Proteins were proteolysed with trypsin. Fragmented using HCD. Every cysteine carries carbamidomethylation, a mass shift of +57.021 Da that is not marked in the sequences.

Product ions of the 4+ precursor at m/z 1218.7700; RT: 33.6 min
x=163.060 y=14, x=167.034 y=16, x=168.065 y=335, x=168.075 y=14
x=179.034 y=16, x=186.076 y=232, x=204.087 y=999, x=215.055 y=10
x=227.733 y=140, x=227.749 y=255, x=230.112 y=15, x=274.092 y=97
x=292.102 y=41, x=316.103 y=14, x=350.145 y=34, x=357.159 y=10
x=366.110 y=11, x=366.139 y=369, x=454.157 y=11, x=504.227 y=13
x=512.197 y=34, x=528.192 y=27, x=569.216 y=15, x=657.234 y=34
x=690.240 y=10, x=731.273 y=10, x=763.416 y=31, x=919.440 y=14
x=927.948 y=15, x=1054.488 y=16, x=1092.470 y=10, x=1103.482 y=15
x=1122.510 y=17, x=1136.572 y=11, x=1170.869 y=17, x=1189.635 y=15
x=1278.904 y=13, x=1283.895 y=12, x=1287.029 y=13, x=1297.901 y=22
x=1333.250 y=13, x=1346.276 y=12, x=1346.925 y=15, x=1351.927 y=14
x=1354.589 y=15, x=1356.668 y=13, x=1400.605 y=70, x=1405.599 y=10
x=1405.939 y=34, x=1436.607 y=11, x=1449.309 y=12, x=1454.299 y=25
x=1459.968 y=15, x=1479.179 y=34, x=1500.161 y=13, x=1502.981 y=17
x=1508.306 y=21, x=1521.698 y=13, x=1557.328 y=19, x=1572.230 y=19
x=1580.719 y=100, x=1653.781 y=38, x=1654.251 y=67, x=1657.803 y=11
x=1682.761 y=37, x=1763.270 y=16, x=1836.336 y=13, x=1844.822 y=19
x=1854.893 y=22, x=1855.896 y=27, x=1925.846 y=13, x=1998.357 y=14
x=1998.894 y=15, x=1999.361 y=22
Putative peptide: no confident match
Precursor neutral mass: 4871.051 Da